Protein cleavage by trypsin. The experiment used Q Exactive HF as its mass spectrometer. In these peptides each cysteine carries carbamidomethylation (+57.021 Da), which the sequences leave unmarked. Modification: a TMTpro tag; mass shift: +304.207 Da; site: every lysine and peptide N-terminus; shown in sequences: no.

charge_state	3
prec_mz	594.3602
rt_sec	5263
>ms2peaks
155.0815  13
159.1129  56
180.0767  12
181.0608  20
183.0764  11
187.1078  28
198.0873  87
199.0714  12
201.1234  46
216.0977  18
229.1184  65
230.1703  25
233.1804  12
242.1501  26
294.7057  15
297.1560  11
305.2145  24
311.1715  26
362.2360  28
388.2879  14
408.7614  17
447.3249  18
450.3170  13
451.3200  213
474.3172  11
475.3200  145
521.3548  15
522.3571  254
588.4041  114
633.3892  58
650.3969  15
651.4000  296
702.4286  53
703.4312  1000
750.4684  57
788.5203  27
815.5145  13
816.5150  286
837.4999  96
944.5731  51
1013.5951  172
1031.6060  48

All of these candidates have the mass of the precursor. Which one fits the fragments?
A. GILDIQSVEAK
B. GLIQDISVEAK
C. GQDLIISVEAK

A, peptide GILDIQSVEAK. Count of matched b and y ions: 12 for A, 10 for B and 8 for C.

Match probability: 0.99
Fragment matches:
159.1129,int(SV-CO)
187.1078,int(SV)
198.0873,int(QS-H2O)
201.1234,int(LD-CO)
216.0977,int(QS)
229.1184,int(LD)
242.1501,int(IQ)
305.2145,tag ion
362.2360,b1
447.3249,a2
451.3200,y1
475.3200,b2
522.3571,y2
588.4041,b3
633.3892,y3-H2O
651.4000,y3
703.4312,b4
750.4684,y4
788.5203,a5
816.5150,b5
837.4999,y5
944.5731,b6
1013.5951,b7-H2O
1031.6060,b7